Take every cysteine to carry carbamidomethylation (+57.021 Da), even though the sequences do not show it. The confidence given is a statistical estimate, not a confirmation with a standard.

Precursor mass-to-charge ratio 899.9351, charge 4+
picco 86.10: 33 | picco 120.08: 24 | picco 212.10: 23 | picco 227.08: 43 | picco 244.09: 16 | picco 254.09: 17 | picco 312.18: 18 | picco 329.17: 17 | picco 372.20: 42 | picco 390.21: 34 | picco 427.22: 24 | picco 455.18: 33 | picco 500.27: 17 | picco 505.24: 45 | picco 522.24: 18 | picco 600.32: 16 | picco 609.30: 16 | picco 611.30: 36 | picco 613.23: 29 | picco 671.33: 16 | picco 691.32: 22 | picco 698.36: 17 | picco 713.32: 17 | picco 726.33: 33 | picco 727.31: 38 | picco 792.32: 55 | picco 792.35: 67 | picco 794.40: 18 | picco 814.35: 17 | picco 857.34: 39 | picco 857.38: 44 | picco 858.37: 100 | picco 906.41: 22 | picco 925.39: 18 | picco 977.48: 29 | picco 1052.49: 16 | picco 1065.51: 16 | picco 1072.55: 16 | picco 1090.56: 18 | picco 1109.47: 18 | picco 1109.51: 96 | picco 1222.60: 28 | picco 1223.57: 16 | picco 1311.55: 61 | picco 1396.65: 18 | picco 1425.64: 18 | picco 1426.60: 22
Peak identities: immonium L/I = 86.10 | y3-H2O = 372.20 | y3 = 390.21 | y4 = 505.24 | int(PELAAE) = 611.30 | b5 = 613.23 | b6 = 726.33 | y7 = 792.35 | y9 = 1052.49 | b19-H2O(2+) = 1065.51 | y10 = 1109.51 | y11 = 1222.60 | b11 = 1311.55
Hits:
- HLSCDLMPNENIPELAAELVQLGFISEADQSR, probability 0.90
Mods: only the fixed ones | Formula: C154H246N42O53S2 | Calculated mass: 3595.7287 Da | Mass error: -4.8 ppm | Source protein: Nuclear receptor-binding protein (NRBP1, Q9UHY1) | Location: 475-506 | Species: Homo sapiens | Measured neutral mass: 3595.711 Da

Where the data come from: The sample originates from Homo sapiens. The digestion used trypsin. Data were collected on TripleTOF 5600.